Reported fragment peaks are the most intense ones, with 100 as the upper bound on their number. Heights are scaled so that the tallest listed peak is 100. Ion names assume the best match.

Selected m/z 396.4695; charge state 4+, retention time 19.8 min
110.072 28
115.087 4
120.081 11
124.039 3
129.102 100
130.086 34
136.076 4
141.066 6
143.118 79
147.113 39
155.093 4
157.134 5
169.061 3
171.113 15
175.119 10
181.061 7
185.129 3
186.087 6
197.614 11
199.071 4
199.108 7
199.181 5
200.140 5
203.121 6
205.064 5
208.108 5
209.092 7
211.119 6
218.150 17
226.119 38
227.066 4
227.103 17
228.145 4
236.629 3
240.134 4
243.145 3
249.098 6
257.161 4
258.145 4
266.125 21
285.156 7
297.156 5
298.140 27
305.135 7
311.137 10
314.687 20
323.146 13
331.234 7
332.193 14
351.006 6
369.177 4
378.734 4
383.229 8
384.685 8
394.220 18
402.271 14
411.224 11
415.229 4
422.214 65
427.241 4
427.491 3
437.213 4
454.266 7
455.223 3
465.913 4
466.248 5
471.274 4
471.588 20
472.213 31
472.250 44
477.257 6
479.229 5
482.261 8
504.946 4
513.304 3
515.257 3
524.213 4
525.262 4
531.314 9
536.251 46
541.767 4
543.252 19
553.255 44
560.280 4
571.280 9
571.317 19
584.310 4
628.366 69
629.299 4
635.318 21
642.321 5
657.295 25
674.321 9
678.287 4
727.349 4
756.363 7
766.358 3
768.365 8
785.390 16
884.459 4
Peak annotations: 147.113: y(1) +K, 218.150: y(2) +A, 331.234: y(3) +L, 402.271: y(4) +A, 531.314: y(5) +E, 628.366: y(6) +P, 314.687: y(6)^2, 378.734: y(7)^2 +K, 471.274: y(9)^2 +AN, 471.588: y(13)^3, 171.113: b(2) +AV, 642.321: b(6), 129.102: y(1)-18, 130.086: y(1)-17, 200.140: y(2)-18, 513.304: y(5)-18, 427.241: y(8)-17^2, 584.310: y(11)-18^2, 143.118: a(2), 298.140: int. PEA, 411.224: int. PEAL, 472.213: int. ARED, 482.261: int. PEALA
Putative peptide: AVAREDANKPEALAK
Match confidence: 99%
Lower-ranked matches: none in contention
Mods: none; Monoisotopic mass: 1581.8475 Da; Precursor error: +0.9 ppm; Backbone bonds with an ion: 9 of 14; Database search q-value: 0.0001; From protein: Heteroous nuclear ribonucleoprotein A0 (HNRNPA0, A0A671YDI5); Organism: Sparus aurata; Neutral mass: 1581.849 Da

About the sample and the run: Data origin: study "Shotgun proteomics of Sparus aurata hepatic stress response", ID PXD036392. The sample derives from Sparus aurata. Sample conditions: material: liver; trial: overcrowding; time: 54 days. Digest: trypsin. These spectra were measured on Q Exactive.